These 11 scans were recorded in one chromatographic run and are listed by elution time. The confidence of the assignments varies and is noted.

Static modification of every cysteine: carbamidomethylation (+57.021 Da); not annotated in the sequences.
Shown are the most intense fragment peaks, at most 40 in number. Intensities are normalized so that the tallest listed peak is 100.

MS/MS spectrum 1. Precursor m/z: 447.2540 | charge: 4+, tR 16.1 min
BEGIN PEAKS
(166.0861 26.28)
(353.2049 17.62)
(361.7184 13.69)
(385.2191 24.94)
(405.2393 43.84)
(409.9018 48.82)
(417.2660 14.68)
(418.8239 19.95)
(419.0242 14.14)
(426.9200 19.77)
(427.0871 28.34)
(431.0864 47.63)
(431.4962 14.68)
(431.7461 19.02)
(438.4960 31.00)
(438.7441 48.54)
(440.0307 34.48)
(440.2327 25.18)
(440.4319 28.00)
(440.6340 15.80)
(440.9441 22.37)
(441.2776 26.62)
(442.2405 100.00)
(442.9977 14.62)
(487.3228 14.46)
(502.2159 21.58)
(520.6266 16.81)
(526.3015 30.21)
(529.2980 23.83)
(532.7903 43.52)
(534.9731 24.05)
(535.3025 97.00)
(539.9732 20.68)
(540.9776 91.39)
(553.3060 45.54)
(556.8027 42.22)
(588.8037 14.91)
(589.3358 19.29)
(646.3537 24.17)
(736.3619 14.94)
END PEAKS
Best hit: KKTHNLTVKPRDTTF (high)
Explained peaks: 166.0861 y1; 353.2049 b6-NH3 2+; 361.7184 b6 2+; 442.9977 p-NH3 4+; 532.7903 y9 2+; 540.9776 b14 3+; 553.3060 y14 3+; 589.3358 y10 2+; 646.3537 y11 2+; 736.3619 y6

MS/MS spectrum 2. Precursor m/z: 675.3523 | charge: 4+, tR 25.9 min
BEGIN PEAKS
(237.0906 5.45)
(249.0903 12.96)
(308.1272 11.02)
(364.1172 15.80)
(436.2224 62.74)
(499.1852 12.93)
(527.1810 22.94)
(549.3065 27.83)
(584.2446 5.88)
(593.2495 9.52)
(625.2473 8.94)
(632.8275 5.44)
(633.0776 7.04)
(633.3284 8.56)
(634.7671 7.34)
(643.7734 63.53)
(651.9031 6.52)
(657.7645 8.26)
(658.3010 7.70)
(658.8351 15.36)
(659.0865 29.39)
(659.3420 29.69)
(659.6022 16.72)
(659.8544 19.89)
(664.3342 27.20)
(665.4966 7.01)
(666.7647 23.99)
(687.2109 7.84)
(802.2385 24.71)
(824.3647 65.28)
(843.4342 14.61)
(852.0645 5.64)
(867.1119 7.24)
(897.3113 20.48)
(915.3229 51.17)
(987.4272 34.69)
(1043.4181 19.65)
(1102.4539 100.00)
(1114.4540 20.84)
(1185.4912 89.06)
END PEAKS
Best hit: VADM[Oxidation]AAKGM[Oxidation]DYEKEKLKKRIDNL (low)
Explained peaks: 584.2446 b11-H2O 2+; 593.2495 b11 2+; 632.8275 y21 4+; 633.0776 y21 4+ isotope; 633.3284 y21 4+ 2nd isotope; 657.7645 b12 2+; 843.4342 y21 3+; 867.1119 y22 3+; 1185.4912 b11

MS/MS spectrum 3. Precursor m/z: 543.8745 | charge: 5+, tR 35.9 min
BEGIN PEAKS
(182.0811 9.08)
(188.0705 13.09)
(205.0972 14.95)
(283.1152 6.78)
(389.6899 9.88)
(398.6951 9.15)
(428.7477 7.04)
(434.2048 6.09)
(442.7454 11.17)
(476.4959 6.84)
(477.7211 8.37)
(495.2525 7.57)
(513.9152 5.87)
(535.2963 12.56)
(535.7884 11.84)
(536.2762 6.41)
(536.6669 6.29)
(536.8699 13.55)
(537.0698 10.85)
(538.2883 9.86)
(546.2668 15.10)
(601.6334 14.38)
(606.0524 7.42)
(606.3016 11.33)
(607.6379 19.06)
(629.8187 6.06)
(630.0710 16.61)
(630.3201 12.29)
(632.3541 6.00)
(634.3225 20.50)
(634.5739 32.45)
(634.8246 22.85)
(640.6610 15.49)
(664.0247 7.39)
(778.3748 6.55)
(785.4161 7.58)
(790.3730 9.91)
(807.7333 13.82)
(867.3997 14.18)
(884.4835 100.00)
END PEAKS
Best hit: VRSADGDEGGRHQLIGATVGSDNKLY (low)
Explained peaks: 182.0811 y1; 389.6899 y7-H2O 2+; 398.6951 y7 2+; 607.6379 b18 3+; 634.3225 y5-H2O; 640.6610 b19 3+; 778.3748 y7-H2O; 807.7333 b24 3+

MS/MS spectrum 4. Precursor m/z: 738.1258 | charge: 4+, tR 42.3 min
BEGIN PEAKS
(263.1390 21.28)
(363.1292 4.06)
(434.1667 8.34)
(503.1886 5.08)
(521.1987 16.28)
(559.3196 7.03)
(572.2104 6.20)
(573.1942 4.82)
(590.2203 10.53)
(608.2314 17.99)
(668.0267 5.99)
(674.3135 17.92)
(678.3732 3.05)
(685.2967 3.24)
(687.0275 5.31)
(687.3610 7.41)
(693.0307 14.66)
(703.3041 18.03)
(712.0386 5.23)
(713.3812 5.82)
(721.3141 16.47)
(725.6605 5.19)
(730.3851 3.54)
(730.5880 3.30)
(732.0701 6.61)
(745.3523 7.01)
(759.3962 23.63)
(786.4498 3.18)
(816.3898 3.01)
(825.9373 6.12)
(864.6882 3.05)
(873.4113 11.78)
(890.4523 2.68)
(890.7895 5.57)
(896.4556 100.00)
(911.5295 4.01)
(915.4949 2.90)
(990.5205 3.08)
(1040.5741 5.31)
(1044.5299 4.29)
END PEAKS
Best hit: RKRVEQAAQSAAEPQPDTLGAAPEGQPF (high)
Explained peaks: 263.1390 y2; 674.3135 y6; 693.0307 b19 3+; 712.0386 b20 3+; 713.3812 b13 2+; 745.3523 y7; 759.3962 b22 3+; 816.3898 y8; 825.9373 b15 2+; 873.4113 y9; 896.4556 b26 3+

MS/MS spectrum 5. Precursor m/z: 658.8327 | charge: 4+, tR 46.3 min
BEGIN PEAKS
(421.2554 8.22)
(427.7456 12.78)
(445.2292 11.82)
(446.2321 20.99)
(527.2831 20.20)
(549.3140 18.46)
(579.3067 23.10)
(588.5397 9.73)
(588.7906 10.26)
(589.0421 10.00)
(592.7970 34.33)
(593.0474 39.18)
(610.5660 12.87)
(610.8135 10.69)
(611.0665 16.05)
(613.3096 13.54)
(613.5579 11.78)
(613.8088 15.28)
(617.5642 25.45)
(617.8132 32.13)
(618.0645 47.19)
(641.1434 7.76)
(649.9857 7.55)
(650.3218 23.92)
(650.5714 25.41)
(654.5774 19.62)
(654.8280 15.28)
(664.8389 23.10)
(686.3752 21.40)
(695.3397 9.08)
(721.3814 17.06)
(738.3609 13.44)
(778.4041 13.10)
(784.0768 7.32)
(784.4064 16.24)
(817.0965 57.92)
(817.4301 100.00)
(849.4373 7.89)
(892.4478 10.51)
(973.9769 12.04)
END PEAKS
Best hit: RARVPGIEYDNGLNNNYHQRVF (high)
Explained peaks: 421.2554 y3; 549.3140 y4; 579.3067 b10 2+; 654.5774 p-NH3 4+; 654.8280 p-NH3 4+ isotope; 664.8389 b12 2+; 686.3752 y5; 695.3397 b18 3+; 721.3814 b13 2+; 738.3609 y12 2+; 778.4041 b14 2+; 849.4373 y6; 892.4478 b16 2+; 973.9769 b17 2+

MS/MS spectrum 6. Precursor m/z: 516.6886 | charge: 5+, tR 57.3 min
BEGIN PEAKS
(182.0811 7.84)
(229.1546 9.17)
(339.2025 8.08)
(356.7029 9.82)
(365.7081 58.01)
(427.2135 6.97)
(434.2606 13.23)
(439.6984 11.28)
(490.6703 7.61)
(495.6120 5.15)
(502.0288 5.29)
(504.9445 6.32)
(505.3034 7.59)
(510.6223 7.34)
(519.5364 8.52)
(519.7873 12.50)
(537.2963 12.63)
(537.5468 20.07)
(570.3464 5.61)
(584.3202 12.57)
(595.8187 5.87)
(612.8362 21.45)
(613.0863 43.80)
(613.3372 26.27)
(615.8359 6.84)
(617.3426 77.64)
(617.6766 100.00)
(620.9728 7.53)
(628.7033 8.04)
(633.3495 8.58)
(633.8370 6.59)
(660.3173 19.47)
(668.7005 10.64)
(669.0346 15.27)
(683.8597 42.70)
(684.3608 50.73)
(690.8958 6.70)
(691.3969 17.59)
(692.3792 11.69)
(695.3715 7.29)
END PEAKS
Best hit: IDIRAIREKEASGVPDVPGAASSKL (high)
Explained peaks: 356.7029 y8-H2O 2+; 365.7081 y8 2+; 434.2606 y4; 584.3202 b16 3+; 617.3426 b17 3+; 617.6766 b17 3+ isotope; 633.8370 y14-H2O 2+; 668.7005 b19 3+; 669.0346 b19 3+ isotope; 692.3792 b20 3+

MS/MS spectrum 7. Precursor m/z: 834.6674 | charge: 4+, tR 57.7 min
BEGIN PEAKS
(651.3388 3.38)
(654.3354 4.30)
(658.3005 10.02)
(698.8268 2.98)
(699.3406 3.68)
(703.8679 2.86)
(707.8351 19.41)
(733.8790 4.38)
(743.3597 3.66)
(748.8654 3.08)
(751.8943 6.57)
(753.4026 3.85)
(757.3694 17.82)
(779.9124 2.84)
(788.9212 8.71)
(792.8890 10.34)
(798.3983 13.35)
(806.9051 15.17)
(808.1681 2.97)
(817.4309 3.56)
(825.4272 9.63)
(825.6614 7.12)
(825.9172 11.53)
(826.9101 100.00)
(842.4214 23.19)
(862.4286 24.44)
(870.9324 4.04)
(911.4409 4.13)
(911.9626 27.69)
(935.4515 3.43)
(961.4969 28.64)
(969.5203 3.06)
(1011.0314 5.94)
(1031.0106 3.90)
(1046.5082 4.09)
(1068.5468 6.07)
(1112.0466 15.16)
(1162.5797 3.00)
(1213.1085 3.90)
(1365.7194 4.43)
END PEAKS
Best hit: not identified

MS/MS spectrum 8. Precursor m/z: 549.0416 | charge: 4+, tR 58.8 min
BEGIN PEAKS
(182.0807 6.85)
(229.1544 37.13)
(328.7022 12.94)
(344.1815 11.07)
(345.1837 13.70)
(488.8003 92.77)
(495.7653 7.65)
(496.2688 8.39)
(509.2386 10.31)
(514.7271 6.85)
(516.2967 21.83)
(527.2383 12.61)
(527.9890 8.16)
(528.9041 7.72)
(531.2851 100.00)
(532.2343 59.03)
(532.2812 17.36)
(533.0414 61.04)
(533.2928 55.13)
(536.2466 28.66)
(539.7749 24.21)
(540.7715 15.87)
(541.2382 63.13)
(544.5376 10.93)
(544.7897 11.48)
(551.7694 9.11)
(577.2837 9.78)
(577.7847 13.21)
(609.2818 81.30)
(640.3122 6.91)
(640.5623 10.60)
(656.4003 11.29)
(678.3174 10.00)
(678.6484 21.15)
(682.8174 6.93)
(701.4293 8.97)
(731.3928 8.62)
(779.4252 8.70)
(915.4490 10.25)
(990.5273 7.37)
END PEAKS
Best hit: REGLERM[Oxidation]VDDFKKRLGVE (low)
Explained peaks: 488.8003 y8 2+; 533.0414 p-CH4SO 4+; 533.2928 p-CH4SO 4+ isotope; 544.5376 p-H2O 4+; 544.7897 p-NH3 4+; 551.7694 b9 2+; 609.2818 b10 2+; 682.8174 b11 2+; 701.4293 y6

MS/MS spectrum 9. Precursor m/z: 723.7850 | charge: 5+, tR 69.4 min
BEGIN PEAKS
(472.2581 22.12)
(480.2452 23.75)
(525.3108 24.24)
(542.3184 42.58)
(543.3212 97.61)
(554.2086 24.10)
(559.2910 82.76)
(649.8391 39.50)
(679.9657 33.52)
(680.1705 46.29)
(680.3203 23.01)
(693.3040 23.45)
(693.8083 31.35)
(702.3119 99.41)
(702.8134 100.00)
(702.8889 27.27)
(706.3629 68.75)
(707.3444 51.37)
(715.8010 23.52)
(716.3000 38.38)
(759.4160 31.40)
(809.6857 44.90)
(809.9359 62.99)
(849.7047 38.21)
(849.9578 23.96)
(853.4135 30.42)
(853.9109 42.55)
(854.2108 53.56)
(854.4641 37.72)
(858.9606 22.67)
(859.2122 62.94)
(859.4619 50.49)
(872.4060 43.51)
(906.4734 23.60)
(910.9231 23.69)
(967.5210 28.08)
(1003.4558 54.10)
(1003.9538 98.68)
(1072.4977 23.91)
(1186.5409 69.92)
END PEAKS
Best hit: none found

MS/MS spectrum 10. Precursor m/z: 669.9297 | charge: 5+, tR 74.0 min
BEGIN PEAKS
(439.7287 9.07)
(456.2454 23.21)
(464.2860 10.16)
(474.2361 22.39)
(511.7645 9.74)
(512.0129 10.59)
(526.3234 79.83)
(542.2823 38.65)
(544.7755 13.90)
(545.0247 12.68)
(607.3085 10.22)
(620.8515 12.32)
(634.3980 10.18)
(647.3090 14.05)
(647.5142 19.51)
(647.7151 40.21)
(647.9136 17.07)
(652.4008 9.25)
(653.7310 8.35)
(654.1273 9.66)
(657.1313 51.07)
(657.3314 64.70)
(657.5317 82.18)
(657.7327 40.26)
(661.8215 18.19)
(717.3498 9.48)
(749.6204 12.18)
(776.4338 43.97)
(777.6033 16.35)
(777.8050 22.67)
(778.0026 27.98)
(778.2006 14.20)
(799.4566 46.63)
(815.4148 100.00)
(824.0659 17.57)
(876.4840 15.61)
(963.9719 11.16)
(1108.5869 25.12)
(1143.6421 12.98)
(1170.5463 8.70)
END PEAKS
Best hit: DRDRDREKDRERDRDRDRDRERDSK (very low); [Gln->pyro-Glu]-QLQQQREFEDQLKAAEAAERDM[Oxidation]ASRREL (very low)
Another sequence also explains some of the peaks.
Explained peaks under the best match: no ion series assigned

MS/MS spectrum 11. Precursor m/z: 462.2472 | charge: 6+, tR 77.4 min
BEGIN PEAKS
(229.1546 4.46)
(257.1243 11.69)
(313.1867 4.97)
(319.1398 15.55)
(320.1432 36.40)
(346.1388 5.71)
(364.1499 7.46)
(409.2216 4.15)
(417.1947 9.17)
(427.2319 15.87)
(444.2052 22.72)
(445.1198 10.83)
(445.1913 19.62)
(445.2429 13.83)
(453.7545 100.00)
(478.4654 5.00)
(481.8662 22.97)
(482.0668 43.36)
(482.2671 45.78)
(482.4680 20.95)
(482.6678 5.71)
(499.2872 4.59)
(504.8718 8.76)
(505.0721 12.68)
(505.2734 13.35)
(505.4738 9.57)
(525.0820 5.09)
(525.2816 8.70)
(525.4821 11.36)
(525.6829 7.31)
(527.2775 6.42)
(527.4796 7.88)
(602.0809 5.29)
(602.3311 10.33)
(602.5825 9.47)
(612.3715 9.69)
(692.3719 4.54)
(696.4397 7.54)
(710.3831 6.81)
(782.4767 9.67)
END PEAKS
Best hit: FTDPAERESVKKSIDAFVKSVTGEK (low)
Explained peaks: 346.1388 b3-H2O; 364.1499 b3; 417.1947 y4-NH3

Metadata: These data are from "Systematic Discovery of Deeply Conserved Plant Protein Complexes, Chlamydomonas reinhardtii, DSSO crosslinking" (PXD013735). Sample organism: Chlamydomonas reinhardtii. Experimental condition: run type: fraction series; strain: UTEX 90; material: whole-cell native extract; treatment: DSSO crosslinking (0.5 mM, 1 hour); extract: size exclusion chromatography fraction of native extract; fraction: SEC fraction 16. Protein cleavage by chymotrypsin. Recorded with CID fragmentation (instrument: Orbitrap Fusion Lumos).